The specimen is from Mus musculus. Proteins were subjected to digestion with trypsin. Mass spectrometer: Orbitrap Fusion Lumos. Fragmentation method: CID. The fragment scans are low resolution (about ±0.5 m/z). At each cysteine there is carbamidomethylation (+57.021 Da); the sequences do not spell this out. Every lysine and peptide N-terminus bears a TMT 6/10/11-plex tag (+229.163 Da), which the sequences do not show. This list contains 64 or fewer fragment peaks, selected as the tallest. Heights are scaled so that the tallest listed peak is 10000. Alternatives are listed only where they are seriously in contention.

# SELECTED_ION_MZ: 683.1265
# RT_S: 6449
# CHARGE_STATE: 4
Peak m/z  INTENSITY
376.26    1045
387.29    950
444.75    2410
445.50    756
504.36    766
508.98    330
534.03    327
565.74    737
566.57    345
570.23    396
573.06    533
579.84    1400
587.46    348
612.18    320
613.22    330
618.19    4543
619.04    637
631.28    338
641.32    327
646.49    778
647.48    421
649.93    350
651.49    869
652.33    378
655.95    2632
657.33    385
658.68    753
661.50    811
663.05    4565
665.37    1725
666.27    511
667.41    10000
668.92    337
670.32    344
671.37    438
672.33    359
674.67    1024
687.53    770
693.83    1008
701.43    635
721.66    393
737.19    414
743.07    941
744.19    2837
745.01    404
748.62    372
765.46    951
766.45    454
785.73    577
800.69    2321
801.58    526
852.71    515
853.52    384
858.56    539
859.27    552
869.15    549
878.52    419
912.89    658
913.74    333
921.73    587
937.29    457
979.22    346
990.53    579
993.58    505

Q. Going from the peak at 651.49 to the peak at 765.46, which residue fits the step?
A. The match is asparagine (N): gap 113.97, residue mass 114.04.

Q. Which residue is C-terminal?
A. K, lysine.

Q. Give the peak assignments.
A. y1 = 376.26 | y2 = 504.36 | y3 = 651.49 | y4 = 765.46 | y5 = 878.52 | y6 = 993.58 | b3^2 = 387.29 | b4^2 = 444.75 | b9^2 = 744.19 | b10^2 = 800.69 | b11^3 = 579.84 | b12^3 = 618.19 | b13^3 = 655.95 | b14^3 = 693.83 | y10^2 or b15^3 = 743.07 | y3 13C = 652.33 | y4 13C = 766.45

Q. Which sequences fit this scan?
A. AKDDQQTQLIHDLNM[+15.9949]QK
ID confidence: 99%

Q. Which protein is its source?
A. Myosin, heavy polypeptide 13, skeletal muscle (Myh13, B1AR69), residues 1265 to 1281.